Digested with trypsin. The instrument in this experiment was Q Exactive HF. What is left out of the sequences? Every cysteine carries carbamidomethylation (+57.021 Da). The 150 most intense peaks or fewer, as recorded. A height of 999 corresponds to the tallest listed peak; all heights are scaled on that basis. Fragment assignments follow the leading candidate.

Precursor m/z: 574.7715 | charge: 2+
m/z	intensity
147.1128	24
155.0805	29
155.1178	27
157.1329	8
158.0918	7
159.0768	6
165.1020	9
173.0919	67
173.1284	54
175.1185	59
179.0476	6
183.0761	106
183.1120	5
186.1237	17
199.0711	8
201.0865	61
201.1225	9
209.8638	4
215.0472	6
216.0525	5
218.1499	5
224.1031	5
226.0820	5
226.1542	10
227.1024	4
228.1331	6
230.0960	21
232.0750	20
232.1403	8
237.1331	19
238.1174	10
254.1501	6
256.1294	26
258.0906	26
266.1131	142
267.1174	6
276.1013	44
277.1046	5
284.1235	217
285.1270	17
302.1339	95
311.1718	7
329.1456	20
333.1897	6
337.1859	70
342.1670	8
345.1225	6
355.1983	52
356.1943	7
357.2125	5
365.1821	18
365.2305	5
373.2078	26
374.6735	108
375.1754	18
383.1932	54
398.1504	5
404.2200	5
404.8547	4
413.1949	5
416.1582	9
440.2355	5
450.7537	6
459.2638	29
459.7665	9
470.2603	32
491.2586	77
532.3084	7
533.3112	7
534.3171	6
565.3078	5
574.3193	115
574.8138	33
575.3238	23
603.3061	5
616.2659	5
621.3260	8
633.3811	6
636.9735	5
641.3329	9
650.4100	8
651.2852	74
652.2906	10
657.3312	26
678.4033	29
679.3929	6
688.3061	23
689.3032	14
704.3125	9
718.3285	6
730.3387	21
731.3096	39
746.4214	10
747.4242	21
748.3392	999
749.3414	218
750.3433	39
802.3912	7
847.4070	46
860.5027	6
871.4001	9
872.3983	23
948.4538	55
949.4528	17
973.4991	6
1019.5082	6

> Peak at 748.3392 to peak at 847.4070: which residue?
Spacing 99.0678 -> valine (V), residue mass 99.0684.

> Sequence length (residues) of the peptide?
Number of residues: 11.

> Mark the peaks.
175.1185  y1 +R
232.1403  y2 +G
333.1897  y3 +T
404.2200  y4 +A
491.2586  y5 +S
651.2852  y6 +C
748.3392  y7 +P
374.6735  y7^2+
847.4070  y8 +V
948.4538  y9 +T
201.0865  b2 +EA
302.1339  b3 +T
158.0918  y1-NH3
731.3096  y7-NH3
183.0761  b2-H2O
284.1235  b3-H2O
383.1932  b4-H2O
173.0919  a2
159.0768  internal-SA
173.1284  internal-TV-CO
183.1120  internal-TV-H2O
201.1225  internal-TV
230.0960  internal-PC-CO
258.0906  internal-PC
345.1225  internal-PCS
416.1582  internal-PCSA
285.1270  b3-H2O iso1
375.1754  y7^2+ iso1
652.2906  y6 iso1
749.3414  y7 iso1
750.3433  y7 iso2
949.4528  y9 iso1

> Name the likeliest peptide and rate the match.
EATVPCSATGR
Confidence: confident, 99%